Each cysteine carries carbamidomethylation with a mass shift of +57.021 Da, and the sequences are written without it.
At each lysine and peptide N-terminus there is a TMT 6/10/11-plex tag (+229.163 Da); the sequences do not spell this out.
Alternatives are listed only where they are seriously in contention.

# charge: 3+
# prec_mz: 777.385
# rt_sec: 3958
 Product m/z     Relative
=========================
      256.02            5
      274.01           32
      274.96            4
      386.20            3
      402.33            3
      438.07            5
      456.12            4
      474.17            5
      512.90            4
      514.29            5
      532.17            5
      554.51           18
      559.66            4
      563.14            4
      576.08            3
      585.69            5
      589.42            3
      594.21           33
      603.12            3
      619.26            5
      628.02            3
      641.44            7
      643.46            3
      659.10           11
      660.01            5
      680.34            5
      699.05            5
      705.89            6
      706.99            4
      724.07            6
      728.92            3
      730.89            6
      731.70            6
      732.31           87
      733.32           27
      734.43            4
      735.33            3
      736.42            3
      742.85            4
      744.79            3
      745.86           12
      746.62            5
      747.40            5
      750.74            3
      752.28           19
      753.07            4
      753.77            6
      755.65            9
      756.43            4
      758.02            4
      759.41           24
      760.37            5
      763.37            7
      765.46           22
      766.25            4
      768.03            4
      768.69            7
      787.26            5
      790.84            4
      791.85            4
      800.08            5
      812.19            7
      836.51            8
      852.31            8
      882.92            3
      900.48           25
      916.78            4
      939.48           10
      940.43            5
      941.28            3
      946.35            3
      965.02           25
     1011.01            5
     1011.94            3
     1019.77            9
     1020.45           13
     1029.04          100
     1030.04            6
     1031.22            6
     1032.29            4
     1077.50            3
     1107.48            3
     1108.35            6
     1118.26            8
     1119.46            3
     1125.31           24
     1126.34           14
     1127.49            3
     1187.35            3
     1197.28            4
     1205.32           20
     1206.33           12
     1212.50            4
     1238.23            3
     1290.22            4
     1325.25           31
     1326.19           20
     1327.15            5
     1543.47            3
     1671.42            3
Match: SSQSLPSDSSPQLQQEQPTG - 99%
Elemental formula: C93[13C]4H157N26[15N]O39
Monoisotopic mass: 2329.1237 Da
Backbone bonds with an ion: 10 of 19
Source protein: Synaptojanin-1 (Synj1, Q8CHC4)
Protein positions: 1290-1309
Taxon: Mus musculus
Measured neutral mass: 2329.133 Da
Peaks accounted for: 274.01 = y3; 659.10 = y6; 787.26 = y7; 1125.31 = y10; 1212.50 = y11; 532.17 = b3; 619.26 = b4; 732.31 = b5; 1118.26 = b9; 1205.32 = b10; 603.12 = b10++; 1543.47 = b13; 836.51 = b14++; 965.02 = b16++; 1029.04 = b17++; 1077.50 = b18++; 256.02 = y3-H2O; 594.21 = b10-H2O++; 1019.77 = b17-H2O++; 900.48 = b15++ or y8; 660.01 = y6 13C; 733.32 = b5 13C; 1126.34 = y10 13C; 1206.33 = b10 13C

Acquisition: Species listed for the study: Homo sapiens and Mus musculus. Recorded for this sample: material: hippocampus; tmt channels: Ubqln2 knockout and wild type littermates mixed; method: TMT10-plex SPS-MS3, Orbitrap Fusion; fraction: 6. Digestion enzyme: trypsin. The peptide ions were fragmented by CID. Expect fragment mass errors of up to 0.5 m/z.